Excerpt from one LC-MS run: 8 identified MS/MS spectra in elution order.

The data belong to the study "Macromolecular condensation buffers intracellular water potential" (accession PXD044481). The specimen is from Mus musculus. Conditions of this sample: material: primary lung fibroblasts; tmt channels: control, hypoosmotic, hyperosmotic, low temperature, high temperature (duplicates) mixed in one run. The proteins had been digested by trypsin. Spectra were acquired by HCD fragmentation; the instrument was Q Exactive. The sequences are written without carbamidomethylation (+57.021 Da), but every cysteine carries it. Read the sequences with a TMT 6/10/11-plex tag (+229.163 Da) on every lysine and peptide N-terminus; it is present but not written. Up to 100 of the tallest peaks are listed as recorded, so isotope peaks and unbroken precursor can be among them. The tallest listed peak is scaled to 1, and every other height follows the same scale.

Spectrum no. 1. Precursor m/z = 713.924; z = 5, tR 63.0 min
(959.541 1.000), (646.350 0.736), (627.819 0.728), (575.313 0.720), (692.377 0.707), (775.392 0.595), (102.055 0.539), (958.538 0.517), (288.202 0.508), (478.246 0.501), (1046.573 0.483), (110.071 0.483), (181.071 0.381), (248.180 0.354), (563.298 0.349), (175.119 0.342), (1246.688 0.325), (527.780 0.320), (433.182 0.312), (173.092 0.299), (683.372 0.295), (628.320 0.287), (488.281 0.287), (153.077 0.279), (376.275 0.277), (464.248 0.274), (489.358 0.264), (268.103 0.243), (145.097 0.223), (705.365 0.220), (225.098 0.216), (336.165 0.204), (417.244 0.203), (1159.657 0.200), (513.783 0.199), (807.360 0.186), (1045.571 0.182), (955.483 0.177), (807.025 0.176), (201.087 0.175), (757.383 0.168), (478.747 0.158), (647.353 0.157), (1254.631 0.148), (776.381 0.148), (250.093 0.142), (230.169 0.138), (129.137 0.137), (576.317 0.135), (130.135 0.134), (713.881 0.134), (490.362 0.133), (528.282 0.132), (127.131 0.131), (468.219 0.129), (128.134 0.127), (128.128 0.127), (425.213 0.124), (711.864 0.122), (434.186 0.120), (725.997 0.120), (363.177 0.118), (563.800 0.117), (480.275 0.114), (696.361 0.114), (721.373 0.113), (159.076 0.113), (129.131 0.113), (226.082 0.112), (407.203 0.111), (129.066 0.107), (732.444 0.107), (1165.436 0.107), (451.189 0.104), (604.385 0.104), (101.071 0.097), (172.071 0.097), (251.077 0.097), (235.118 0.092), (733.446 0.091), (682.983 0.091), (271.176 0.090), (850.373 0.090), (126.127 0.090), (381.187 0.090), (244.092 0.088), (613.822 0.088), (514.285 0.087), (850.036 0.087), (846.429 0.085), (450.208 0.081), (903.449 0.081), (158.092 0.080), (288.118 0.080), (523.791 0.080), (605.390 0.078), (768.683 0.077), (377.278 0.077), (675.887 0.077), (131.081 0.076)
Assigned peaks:
y1 175.119
y2 288.202
y3 417.244
y4 488.281
y5 575.313
y6 646.350
y7 775.392
y8 846.429
y9 903.449
b5 721.373
b7 955.483
b7^2 478.246
b8^2 527.780
b9^2 563.298
b10 1254.631
b10^2 627.819
b12^2 711.864
b13^2 776.381
b17^3 682.983
b18^3 725.997
b19^3 768.683
b20^3 807.025
b21^3 850.036
y1-NH3 158.092
y2-NH3 271.176
y7-H2O 757.383
internal EAS 288.118
internal TPH 336.165
immonium Q 101.071
immonium E 102.055
immonium H 110.071
whole tag 230.169
tag reporter 126.127
tag reporter 127.131
tag reporter 128.128
tag reporter 128.134
tag reporter 129.131
tag reporter 129.137
tag reporter 130.135
b7^2 M+1 478.747
b8^2 M+1 528.282
b9^2 M+1 563.800
y5 M+1 576.317
b10^2 M+1 628.320
y6 M+1 647.353
b20^3 M+1 807.360
b21^3 M+1 850.373
Suggested sequence: TAMSTPHVAEPAENEHDEQDENGAEASAELR at M+1 0.85; alternatively TAMSTPHVAEPAENEHDEQDEN(+0.98)GAEASAELR 0.10
Modified residues: only the fixed ones
Bonds covered: 21 of 30
Order taken from the database: T1-T5, P6-H7, P11-A12, N14-D17

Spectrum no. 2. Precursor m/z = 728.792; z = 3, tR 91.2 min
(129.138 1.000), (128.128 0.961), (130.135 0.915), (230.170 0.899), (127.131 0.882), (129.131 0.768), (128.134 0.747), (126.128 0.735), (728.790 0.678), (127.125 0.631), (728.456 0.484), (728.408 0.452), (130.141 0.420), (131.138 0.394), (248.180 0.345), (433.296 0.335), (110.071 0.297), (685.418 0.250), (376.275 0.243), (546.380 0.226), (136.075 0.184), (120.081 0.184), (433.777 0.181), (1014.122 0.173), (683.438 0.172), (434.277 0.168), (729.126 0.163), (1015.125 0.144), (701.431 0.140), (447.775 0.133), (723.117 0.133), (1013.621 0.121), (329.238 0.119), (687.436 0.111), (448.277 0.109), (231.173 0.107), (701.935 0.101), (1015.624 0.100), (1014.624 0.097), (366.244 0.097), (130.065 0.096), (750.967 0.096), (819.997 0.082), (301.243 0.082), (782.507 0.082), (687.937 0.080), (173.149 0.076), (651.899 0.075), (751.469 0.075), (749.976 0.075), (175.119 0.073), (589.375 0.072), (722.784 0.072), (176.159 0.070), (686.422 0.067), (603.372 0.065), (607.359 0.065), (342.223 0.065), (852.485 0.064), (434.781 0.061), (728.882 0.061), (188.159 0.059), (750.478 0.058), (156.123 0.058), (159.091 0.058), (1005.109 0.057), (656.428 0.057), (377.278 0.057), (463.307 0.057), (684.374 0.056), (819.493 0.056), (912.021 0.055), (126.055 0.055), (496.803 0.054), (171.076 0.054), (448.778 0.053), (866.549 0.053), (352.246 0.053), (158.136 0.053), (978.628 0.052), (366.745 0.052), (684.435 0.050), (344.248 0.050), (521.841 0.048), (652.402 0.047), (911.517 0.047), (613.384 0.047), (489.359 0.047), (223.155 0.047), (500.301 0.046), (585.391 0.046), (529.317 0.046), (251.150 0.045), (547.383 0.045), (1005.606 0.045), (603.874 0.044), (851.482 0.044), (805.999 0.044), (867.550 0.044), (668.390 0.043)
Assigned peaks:
y1 376.275
y2 433.296
y3 546.380
y4 683.438
y4^2 342.223
y5 782.507
y7 978.628
y9^2 749.976
b4 685.418
b5^2 521.841
b6^2 603.372
b7^2 651.899
b8^2 701.431
b9^2 750.967
b10^2 819.493
b4-NH3 668.390
p-NH3^3 722.784
p^3 728.456
immonium H 110.071
immonium Y 136.075
whole tag 230.170
tag reporter 126.128
tag reporter 127.125
tag reporter 127.131
tag reporter 128.128
tag reporter 128.134
tag reporter 129.131
tag reporter 129.138
tag reporter 130.135
tag reporter 130.141
tag reporter 131.138
whole tag M+1 231.173
y1 M+1 377.278
y3 M+1 547.383
b6^2 M+1 603.874
b7^2 M+1 652.402
b4 M+1 686.422
b8^2 M+1 701.935
p-NH3^3 M+1 723.117
p^3 M+1 728.790
p^3 M+2 729.126
y9^2 M+1 750.478
b9^2 M+1 751.469
b10^2 M+1 819.997
Suggested sequence: RLADKYPVVHIGK at M+1 0.99
Modified residues: only the fixed ones
Bonds covered: 9 of 12
Order taken from the database: R1-D4

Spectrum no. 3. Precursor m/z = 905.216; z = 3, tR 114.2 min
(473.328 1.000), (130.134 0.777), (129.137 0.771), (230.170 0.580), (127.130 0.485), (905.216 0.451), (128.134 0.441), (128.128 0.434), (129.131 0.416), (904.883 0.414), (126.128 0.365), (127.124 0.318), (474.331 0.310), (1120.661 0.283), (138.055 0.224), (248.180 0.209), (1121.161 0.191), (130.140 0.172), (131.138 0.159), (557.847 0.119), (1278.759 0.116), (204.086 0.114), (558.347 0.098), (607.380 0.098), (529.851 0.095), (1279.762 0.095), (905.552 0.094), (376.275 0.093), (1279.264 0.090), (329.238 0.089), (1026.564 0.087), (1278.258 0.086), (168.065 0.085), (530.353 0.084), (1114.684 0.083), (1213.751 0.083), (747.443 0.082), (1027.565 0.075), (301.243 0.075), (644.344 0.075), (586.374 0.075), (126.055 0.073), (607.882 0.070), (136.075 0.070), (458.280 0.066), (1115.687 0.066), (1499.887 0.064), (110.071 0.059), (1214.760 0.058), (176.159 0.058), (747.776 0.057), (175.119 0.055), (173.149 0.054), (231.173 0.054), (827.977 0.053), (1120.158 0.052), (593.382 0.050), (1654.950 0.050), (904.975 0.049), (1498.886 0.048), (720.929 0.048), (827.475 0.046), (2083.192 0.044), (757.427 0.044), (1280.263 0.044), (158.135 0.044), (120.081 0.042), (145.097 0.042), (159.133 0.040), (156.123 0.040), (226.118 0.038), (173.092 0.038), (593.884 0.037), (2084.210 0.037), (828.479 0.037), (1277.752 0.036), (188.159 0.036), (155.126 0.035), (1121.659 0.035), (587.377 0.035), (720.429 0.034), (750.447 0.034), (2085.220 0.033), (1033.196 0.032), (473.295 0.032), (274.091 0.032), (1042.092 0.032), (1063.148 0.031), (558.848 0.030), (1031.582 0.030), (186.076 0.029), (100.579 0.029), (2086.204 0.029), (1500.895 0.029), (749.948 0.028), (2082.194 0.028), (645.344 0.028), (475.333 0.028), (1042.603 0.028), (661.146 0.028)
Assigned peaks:
y1 376.275
y2 473.328
y5^2 529.851
y9 1498.886
y9^2 749.948
b1 329.238
b2 458.280
b4 644.344
b5 757.427
b6 1114.684
b6^2 557.847
b7 1213.751
b7^2 607.380
b9^2 720.429
b11^2 827.475
b14^2 1120.158
a1 301.243
internal DIK 586.374
whole tag 230.170
tag reporter 126.128
tag reporter 127.124
tag reporter 127.130
tag reporter 128.128
tag reporter 128.134
tag reporter 129.131
tag reporter 129.137
tag reporter 130.134
tag reporter 130.140
tag reporter 131.138
whole tag M+1 231.173
y2 M+1 474.331
y2 M+2 475.333
y5^2 M+1 530.353
b6^2 M+1 558.347
b6^2 M+2 558.848
internal DIK M+1 587.377
b7^2 M+1 607.882
b4 M+1 645.344
b9^2 M+1 720.929
y9^2 M+1 750.447
b11^2 M+1 827.977
b11^2 M+2 828.479
b6 M+1 1115.687
b14^2 M+1 1120.661
b14^2 M+2 1121.161
b14^2 M+3 1121.659
b7 M+1 1214.760
y9 M+1 1499.887
y9 M+2 1500.895
Suggested sequence: VEGEIKVPEVDIKDPK at M+2 0.99
Modified residues: only the fixed ones
Bonds covered: 10 of 15
Order taken from the database: G3-E4, P8-E9, V10-D11, I12-D14

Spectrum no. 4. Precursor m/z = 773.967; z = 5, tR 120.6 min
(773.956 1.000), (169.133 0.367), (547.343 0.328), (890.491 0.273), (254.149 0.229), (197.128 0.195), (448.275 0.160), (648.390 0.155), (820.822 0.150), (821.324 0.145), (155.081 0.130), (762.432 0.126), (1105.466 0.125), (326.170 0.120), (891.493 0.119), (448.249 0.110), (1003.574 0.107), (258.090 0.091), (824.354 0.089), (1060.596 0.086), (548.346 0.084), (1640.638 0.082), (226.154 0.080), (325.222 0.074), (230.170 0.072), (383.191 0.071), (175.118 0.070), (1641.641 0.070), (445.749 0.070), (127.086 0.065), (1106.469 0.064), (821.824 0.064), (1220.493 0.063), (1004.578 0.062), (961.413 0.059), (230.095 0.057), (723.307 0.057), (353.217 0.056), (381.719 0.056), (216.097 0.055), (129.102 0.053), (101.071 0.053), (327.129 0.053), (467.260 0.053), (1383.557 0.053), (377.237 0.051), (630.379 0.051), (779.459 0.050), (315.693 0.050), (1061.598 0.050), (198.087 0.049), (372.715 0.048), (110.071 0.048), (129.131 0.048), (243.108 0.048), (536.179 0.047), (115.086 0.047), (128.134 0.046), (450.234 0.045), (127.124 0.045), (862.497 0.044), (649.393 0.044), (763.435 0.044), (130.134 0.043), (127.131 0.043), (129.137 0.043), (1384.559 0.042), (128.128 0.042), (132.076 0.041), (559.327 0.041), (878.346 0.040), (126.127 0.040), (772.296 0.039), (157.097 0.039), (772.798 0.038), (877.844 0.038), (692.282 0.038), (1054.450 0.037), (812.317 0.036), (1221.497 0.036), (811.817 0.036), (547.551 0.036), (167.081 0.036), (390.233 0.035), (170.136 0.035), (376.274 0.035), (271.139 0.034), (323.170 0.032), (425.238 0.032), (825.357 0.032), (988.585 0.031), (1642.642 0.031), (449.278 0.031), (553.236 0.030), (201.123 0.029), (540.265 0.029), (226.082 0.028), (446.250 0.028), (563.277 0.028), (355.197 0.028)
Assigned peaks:
y1 175.118
y4 448.249
y5 563.277
y6 723.307
y7 824.354
y8 961.413
y10 1105.466
y10^2 553.236
y11 1220.493
y12 1383.557
y12^2 692.282
y13^2 772.296
y14 1640.638
y14^2 820.822
y14^3 547.551
y15^2 877.844
b1 377.237
b2 448.275
b3 547.343
b4 648.390
b5 762.432
b6 890.491
b7 1003.574
b8 1060.596
y14-H2O^2 811.817
b4-H2O 630.379
a6 862.497
internal GP-CO 127.086
internal VG-CO 129.102
internal GP 155.081
internal VG 157.097
internal PV-CO 169.133
internal PV 197.128
internal TN-H2O 198.087
internal VT 201.123
internal TN 216.097
internal PC-CO 230.095
internal NQ 243.108
internal GPV 254.149
internal PC 258.090
internal GVN 271.139
internal PVE 326.170
internal PVGV 353.217
internal SAPV 355.197
internal GPVE 383.191
internal PVEV 425.238
internal PVGVN 467.260
internal PCYD 536.179
internal PVEVD 540.265
immonium Q 101.071
immonium H 110.071
whole tag 230.170
tag reporter 126.127
tag reporter 127.124
tag reporter 127.131
tag reporter 128.128
tag reporter 128.134
tag reporter 129.131
tag reporter 129.137
tag reporter 130.134
internal PV-CO M+1 170.136
b2 M+1 449.278
b3 M+1 548.346
b4 M+1 649.393
b5 M+1 763.435
y13^2 M+1 772.798
y14-H2O^2 M+1 812.317
y14^2 M+1 821.324
y14^2 M+2 821.824
y7 M+1 825.357
y15^2 M+1 878.346
b6 M+1 891.493
b7 M+1 1004.578
b8 M+1 1061.598
y10 M+1 1106.469
y11 M+1 1221.497
y12 M+1 1384.559
y14 M+1 1641.641
y14 M+2 1642.642
Suggested sequence: FAVTNQIGPVEVDSAPVGVNPCYDGSHTCDTTAR at M+2 0.99
Modified residues: only the fixed ones
Bonds covered: 20 of 33
Order taken from the database: P9-V19, G25-S26, T31-A33

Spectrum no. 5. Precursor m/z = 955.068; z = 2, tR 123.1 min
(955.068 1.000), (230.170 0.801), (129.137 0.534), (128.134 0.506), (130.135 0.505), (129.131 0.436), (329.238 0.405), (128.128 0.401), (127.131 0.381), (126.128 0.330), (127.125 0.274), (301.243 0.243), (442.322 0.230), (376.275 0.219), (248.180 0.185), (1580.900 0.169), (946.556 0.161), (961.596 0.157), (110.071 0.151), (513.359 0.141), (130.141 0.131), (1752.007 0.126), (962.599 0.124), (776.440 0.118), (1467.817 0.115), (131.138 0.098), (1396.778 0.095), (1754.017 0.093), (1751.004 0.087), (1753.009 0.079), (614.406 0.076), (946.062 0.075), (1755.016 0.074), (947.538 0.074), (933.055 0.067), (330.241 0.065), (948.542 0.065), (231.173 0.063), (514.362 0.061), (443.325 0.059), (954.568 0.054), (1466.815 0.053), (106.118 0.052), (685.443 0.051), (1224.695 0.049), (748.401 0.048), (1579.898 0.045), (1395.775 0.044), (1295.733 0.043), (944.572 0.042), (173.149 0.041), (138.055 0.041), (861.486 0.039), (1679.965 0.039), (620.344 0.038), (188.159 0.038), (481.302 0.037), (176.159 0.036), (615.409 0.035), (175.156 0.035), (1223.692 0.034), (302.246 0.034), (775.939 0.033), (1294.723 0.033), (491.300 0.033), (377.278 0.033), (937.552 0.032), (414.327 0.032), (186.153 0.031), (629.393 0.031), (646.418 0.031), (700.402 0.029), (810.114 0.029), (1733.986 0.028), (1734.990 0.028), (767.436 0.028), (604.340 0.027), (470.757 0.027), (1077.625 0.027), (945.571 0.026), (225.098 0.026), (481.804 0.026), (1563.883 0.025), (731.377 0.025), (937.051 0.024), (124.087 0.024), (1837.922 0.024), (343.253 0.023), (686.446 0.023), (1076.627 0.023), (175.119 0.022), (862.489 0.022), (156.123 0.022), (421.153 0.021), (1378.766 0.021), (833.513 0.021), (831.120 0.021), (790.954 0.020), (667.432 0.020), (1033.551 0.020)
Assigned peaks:
y1 376.275
y4 646.418
y7 961.596
y7^2 481.302
y8 1076.627
y9 1223.692
y10 1294.723
y11 1395.775
y12 1466.815
y13 1579.898
b1 329.238
b2 442.322
b3 513.359
b4 614.406
b5 685.443
b7 947.538
y2-H2O 514.362
y4-NH3 629.393
y7-NH3 944.572
b5-H2O 667.432
a1 301.243
a2 414.327
p-NH3^2 946.062
p^2 954.568
whole tag 230.170
tag reporter 126.128
tag reporter 127.125
tag reporter 127.131
tag reporter 128.128
tag reporter 128.134
tag reporter 129.131
tag reporter 129.137
tag reporter 130.135
tag reporter 130.141
tag reporter 131.138
whole tag M+1 231.173
a1 M+1 302.246
b1 M+1 330.241
y1 M+1 377.278
b2 M+1 443.325
y7^2 M+1 481.804
b4 M+1 615.409
b5 M+1 686.446
y7-NH3 M+1 945.571
p-NH3^2 M+1 946.556
b7 M+1 948.542
p^2 M+1 955.068
y7 M+1 962.599
y8 M+1 1077.625
y9 M+1 1224.695
y10 M+1 1295.733
y11 M+1 1396.778
y12 M+1 1467.817
y13 M+1 1580.900
Suggested sequence: VLATAFDTTLGGRK at M+1 0.99
Modified residues: only the fixed ones
Bonds covered: 9 of 13
Order taken from the database: T8-L10, G11-R13

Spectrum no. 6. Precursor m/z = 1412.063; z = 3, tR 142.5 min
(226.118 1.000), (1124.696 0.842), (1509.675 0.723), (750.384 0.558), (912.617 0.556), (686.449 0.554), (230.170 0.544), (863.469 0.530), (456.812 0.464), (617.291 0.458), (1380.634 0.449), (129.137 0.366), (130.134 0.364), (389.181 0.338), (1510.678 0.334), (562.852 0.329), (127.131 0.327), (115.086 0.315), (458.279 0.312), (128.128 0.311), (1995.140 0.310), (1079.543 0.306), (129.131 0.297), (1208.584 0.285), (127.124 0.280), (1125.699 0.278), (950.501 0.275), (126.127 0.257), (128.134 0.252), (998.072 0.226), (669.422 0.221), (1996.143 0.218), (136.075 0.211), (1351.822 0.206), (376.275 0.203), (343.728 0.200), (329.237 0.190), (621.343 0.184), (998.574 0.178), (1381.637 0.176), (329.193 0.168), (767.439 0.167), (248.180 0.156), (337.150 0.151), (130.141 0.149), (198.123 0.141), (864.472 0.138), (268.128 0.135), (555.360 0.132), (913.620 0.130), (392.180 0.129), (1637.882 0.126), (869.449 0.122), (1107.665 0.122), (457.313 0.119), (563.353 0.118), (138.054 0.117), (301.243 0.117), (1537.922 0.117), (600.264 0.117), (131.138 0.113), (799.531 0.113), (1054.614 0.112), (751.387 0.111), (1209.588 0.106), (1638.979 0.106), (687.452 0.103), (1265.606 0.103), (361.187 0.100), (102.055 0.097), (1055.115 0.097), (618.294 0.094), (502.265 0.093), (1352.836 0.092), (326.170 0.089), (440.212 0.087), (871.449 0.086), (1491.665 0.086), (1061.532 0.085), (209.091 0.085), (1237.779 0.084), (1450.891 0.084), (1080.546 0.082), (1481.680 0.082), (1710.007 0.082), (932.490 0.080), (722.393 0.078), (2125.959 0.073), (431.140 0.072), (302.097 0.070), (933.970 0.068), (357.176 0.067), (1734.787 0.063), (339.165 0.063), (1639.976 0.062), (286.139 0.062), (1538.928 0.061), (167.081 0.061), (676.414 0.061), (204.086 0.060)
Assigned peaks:
y1 376.275
y4 686.449
y4^2 343.728
y5 799.531
y6 912.617
y6^2 456.812
y8 1124.696
y8^2 562.852
y9 1237.779
y10 1351.822
y10^2 676.414
y11 1450.891
y12 1537.922
y13 1638.979
y14 1710.007
y17 1995.140
y17^2 998.072
y18^2 1054.614
b1 329.237
b2 458.279
b3 621.343
b4 750.384
b5 863.469
b6 950.501
b7 1079.543
b8 1208.584
b9 1265.606
b10 1380.634
b11 1509.675
b13 1734.787
b16 2125.959
y4-NH3 669.422
y8-NH3 1107.665
b6-H2O 932.490
b7-H2O 1061.532
b11-H2O 1491.665
a1 301.243
a4 722.393
a11 1481.680
internal PQ-CO 198.123
internal PQ 226.118
internal PST-H2O 268.128
internal PST 286.139
internal EGD 302.097
internal DLP 326.170
internal PSTA 357.176
internal PQY 389.181
internal YLD 392.180
internal EEGD 431.140
internal NIPD 440.212
internal PQYL 502.265
internal PQYLD 617.291
immonium E 102.055
immonium Y 136.075
whole tag 230.170
tag reporter 126.127
tag reporter 127.124
tag reporter 127.131
tag reporter 128.128
tag reporter 128.134
tag reporter 129.131
tag reporter 129.137
tag reporter 130.134
tag reporter 130.141
tag reporter 131.138
y6^2 M+1 457.313
y8^2 M+1 563.353
internal PQYLD M+1 618.294
y4 M+1 687.452
b4 M+1 751.387
b5 M+1 864.472
y6 M+1 913.620
y17^2 M+1 998.574
y18^2 M+1 1055.115
b7 M+1 1080.546
y8 M+1 1125.699
b8 M+1 1209.588
y10 M+1 1352.836
b10 M+1 1381.637
b11 M+1 1510.678
y12 M+1 1538.928
y13 M+1 1639.976
y17 M+1 1996.143
Suggested sequence: VEYELSEEGDEPQYLDLPSTATSVNIPDLLPGRK at M+1 0.99
Modified residues: only the fixed ones
Bonds covered: 25 of 33
Order taken from the database: P12-Q13, Y14-D16, P18-T20, P27-D28, P31-R33

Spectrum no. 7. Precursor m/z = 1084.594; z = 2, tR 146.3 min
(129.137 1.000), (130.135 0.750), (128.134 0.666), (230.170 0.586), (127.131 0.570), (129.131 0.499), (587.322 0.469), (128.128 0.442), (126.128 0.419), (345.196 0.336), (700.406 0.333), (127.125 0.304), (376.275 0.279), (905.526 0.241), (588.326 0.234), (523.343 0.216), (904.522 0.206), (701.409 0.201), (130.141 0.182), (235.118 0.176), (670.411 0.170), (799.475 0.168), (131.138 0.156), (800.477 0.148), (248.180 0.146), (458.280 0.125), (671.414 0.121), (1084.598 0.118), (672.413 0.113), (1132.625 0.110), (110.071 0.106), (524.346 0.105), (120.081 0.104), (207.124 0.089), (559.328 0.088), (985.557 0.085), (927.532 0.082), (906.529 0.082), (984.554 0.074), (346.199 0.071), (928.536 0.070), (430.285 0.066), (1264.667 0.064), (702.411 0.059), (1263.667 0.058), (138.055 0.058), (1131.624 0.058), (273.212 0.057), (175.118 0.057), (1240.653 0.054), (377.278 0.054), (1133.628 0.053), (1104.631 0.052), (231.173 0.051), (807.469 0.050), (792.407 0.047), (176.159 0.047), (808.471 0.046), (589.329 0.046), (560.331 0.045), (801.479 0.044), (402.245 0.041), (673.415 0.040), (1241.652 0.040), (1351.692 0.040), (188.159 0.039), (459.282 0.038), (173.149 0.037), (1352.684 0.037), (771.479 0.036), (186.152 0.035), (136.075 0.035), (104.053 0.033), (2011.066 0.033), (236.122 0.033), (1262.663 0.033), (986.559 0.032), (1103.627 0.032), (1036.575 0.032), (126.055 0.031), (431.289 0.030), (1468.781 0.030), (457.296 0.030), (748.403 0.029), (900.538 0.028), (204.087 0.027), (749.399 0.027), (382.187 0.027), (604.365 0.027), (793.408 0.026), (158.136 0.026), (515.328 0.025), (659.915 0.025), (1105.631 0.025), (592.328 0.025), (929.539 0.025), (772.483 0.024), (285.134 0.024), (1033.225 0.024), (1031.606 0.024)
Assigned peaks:
y1 376.275
y2 523.343
y3 670.411
y4 807.469
y5 904.522
b1 345.196
b2 458.280
b3 587.322
b4 700.406
b5 799.475
b6 927.532
b7 984.554
b8 1131.624
b9 1262.663
a2 430.285
a3 559.328
a4 672.413
a5 771.479
a8 1103.627
internal PH-CO 207.124
internal PH 235.118
internal HF 285.134
internal PHF 382.187
immonium M 104.053
immonium H 110.071
immonium F 120.081
whole tag 230.170
tag reporter 126.128
tag reporter 127.125
tag reporter 127.131
tag reporter 128.128
tag reporter 128.134
tag reporter 129.131
tag reporter 129.137
tag reporter 130.135
tag reporter 130.141
tag reporter 131.138
whole tag M+1 231.173
internal PH M+1 236.122
b1 M+1 346.199
y1 M+1 377.278
a2 M+1 431.289
b2 M+1 459.282
y2 M+1 524.346
a3 M+1 560.331
b3 M+1 588.326
b3 M+2 589.329
y3 M+1 671.414
a4 M+1 673.415
b4 M+1 701.409
b4 M+2 702.411
a5 M+1 772.483
b5 M+1 800.477
b5 M+2 801.479
y4 M+1 808.471
y5 M+1 905.526
y5 M+2 906.529
b6 M+1 928.536
b6 M+2 929.539
b7 M+1 985.557
b7 M+2 986.559
a8 M+1 1104.631
a8 M+2 1105.631
b8 M+1 1132.625
b8 M+2 1133.628
b9 M+1 1263.667
b9 M+2 1264.667
Suggested sequence: DLELVQGFMPHFFK at M+2 0.99
Modified residues: only the fixed ones
Bonds covered: 13 of 13
Order taken from the database: none

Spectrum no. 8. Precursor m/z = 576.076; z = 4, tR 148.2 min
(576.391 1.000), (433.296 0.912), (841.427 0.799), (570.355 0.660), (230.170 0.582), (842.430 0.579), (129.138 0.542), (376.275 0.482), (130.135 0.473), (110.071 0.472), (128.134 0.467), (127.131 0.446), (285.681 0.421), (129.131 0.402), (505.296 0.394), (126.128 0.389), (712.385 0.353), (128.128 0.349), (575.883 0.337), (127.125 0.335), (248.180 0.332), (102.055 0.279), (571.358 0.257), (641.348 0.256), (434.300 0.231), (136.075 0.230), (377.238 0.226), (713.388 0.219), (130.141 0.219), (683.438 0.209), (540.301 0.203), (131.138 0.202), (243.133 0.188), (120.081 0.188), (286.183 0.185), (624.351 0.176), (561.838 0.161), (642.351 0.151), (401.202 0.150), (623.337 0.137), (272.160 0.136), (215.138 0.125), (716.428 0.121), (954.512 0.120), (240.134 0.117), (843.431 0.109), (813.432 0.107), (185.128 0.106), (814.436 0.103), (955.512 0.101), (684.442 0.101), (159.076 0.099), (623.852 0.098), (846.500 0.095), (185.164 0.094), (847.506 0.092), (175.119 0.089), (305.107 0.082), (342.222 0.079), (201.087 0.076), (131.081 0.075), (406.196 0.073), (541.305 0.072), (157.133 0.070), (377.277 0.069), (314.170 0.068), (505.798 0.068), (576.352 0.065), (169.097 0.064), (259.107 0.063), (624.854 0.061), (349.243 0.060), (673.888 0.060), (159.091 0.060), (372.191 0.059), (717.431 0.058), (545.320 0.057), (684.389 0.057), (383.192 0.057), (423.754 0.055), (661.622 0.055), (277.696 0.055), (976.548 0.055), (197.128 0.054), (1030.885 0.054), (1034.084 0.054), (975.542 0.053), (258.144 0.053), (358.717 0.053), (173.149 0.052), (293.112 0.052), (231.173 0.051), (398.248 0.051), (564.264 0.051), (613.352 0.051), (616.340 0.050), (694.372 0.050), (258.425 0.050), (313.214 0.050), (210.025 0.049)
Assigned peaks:
y1 376.275
y2 433.296
y3 570.355
y3^2 285.681
y4 683.438
y4^2 342.222
y5 846.500
y5^2 423.754
y6 975.542
y9^2 623.852
b1 377.238
b2 540.301
b3 641.348
b4 712.385
b5 841.427
b6 954.512
b3-H2O 623.337
b4-H2O 694.372
a1 349.243
a3 613.352
a4 684.389
a5 813.432
internal SA-CO 131.081
internal AL-CO 157.133
internal SA 159.076
internal AL 185.128
internal AE 201.087
internal EI-CO 215.138
internal VSA-H2O 240.134
internal EI 243.133
internal VSA 258.144
internal SAL 272.160
internal EY 293.112
internal AEI 314.170
internal SALE 401.202
internal LEY 406.196
immonium E 102.055
immonium H 110.071
immonium F 120.081
immonium Y 136.075
whole tag 230.170
tag reporter 126.128
tag reporter 127.125
tag reporter 127.131
tag reporter 128.128
tag reporter 128.134
tag reporter 129.131
tag reporter 129.138
tag reporter 130.135
tag reporter 130.141
tag reporter 131.138
whole tag M+1 231.173
y3^2 M+1 286.183
y1 M+1 377.277
y2 M+1 434.300
b2 M+1 541.305
y3 M+1 571.358
y9^2 M+1 624.351
y9^2 M+2 624.854
b3 M+1 642.351
y4 M+1 684.442
b4 M+1 713.388
a5 M+1 814.436
b5 M+1 842.430
b5 M+2 843.431
y5 M+1 847.506
b6 M+1 955.512
y6 M+1 976.548
Suggested sequence: FYTAEIVSALEYLHGK at M+2 0.99
Modified residues: only the fixed ones
Bonds covered: 13 of 15
Order taken from the database: S8-L10